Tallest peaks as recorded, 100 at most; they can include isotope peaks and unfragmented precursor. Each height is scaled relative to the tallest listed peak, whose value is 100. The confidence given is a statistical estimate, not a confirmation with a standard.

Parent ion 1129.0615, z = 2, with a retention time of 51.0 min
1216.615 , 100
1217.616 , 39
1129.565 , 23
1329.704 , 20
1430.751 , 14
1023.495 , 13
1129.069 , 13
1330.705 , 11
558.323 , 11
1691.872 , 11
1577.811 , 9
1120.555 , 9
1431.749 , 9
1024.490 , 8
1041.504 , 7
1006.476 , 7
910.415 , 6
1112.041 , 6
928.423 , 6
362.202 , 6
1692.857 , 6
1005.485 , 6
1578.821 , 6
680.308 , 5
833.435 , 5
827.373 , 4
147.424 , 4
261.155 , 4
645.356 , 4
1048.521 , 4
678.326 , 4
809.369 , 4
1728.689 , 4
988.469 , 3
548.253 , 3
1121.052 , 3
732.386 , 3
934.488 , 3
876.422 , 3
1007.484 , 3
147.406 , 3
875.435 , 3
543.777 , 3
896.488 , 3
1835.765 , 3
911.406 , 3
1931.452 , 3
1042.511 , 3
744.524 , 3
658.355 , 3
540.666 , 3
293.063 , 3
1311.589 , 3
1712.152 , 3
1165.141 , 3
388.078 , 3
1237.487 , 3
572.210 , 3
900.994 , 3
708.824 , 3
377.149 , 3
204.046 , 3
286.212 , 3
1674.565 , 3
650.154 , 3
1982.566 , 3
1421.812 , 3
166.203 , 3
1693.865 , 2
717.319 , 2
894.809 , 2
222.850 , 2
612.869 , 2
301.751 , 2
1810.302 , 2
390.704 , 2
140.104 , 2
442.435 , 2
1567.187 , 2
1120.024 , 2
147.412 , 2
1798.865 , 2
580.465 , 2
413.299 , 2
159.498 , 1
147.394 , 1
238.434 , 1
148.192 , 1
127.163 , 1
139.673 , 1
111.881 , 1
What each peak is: y3 +GGK = 261.155 | y4 +T = 362.202 | y6 +PV = 558.323 | y7 +S = 645.356 | y8 +S = 732.386 | y9 +T = 833.435 | y10 +T = 934.488 | y11 +N = 1048.521 | y13 +PA = 1216.615 | y14 +L = 1329.704 | y15 +T = 1430.751 | y16 +F = 1577.811 | y17 +N = 1691.872 | b6 = 680.308 | b7 +F = 827.373 | b8 +T = 928.423 | b9 +L = 1041.504 | b5-H2O = 548.253 | b7-H2O = 809.369 | b8-H2O = 910.415 | b8-NH3 = 911.406 | b9-H2O = 1023.495 | prec-NH3++ = 1120.555 | b9-H2O isotope = 1024.490 | b9 isotope = 1042.511 | prec-NH3++ isotope = 1121.052 | y13 isotope = 1217.616 | y14 isotope = 1330.705 | y15 isotope = 1431.749 | y16 isotope = 1578.821
Possible identities: {"MSFSLNFTLPANTTSSPVTGGK": "high, 99%"}
PTMs: none; Formula: C99H157N25O33S; Mass error: -0.5 ppm; Neutral mass: 2256.108 Da; Order not fixed by the main ion series: M1-L5, P10-A11, P17-V18, G20-K22

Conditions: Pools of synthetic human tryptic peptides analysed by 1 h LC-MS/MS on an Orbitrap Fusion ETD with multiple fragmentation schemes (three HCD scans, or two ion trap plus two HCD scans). Recorded for this sample: run type: standard. The peptide ions were fragmented by HCD. Sample: chemically synthesised peptides.